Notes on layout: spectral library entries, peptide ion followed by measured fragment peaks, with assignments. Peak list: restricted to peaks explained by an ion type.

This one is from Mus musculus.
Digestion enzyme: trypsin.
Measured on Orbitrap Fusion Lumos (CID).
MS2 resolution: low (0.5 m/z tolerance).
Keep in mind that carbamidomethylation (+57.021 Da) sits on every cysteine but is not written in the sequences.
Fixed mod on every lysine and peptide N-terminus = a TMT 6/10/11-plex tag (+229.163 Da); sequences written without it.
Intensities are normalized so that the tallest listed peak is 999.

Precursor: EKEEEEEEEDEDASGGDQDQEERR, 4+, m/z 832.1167
480.80 271 y7++
616.98 166 b6++
674.35 999 y12++
717.34 234 y5
746.16 239 b8++
796.27 126 y14++
989.95 826 b12++ or y23+++
1126.14 147 b16++
1183.62 574 b17++
1305.00 227 b19++
Reliability: confident, 99%

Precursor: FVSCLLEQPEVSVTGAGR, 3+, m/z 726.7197
360.06 151 y4
461.22 360 y5
462.22 128 y5 iso1
487.03 999 y10++
550.78 58 y11++
560.29 209 y6
563.14 54 b3
615.58 95 y12++
647.17 371 y7
648.16 174 y7 iso1
746.37 124 y8
766.88 356 b11++
810.02 50 b12++
836.30 324 b5
901.69 222 y17++
910.29 398 b14++
949.35 382 b6
950.51 281 b6 iso1
972.31 753 y10
1078.47 148 b7
1100.33 173 y11
1206.58 255 b8
Reliability: confident, 99%